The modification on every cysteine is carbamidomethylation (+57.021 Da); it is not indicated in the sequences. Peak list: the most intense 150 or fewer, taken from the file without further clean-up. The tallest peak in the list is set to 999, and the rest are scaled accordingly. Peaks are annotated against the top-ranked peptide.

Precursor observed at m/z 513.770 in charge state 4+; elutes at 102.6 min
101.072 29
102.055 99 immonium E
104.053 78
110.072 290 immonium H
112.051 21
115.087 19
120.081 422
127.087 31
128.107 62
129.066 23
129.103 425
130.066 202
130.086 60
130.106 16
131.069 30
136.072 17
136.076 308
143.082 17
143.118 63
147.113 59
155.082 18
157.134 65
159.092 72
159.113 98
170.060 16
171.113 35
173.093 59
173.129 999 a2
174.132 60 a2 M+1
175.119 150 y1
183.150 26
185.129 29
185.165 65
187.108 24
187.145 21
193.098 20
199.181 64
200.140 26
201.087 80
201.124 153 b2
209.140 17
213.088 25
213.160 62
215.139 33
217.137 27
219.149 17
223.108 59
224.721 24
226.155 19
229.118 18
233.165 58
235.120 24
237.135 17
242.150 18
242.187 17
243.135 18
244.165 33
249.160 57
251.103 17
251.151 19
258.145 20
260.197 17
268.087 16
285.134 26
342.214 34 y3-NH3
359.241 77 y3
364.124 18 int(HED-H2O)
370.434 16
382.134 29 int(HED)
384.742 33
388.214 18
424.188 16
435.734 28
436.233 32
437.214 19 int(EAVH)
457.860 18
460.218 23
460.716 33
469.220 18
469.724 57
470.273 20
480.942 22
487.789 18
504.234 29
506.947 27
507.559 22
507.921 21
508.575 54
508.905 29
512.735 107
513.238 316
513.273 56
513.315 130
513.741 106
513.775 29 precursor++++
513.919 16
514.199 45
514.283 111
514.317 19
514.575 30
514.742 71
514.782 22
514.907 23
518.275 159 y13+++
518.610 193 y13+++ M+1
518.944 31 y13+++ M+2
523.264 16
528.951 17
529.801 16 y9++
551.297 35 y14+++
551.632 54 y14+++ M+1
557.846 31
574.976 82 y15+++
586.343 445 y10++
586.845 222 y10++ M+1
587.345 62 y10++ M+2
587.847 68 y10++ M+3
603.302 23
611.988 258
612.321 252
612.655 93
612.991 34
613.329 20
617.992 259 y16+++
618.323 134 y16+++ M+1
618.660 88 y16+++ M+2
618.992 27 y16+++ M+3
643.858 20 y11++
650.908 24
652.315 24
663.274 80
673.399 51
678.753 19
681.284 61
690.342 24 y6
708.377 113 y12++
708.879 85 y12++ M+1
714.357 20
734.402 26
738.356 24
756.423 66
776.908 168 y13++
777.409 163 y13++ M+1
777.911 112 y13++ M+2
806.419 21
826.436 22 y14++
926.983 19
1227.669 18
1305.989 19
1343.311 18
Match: SIEAVHEDIRVLSEDAIR
Estimated confidence: strong
PTMs: none; Monoisotopic mass: 2051.0647 Da; Share of listed intensity explained: 43%; Bond coverage: 11 of 17; From protein: Thymidylate kinase (DTYMK, P23919); Location: 183-200; Organism: Homo sapiens

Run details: The material is from Homo sapiens. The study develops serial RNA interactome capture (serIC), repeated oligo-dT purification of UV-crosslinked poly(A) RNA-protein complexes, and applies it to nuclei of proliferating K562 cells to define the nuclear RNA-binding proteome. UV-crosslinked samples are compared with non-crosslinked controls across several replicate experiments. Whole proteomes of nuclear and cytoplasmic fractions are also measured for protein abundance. The digest was prepared with trypsin. Fragmentation = HCD.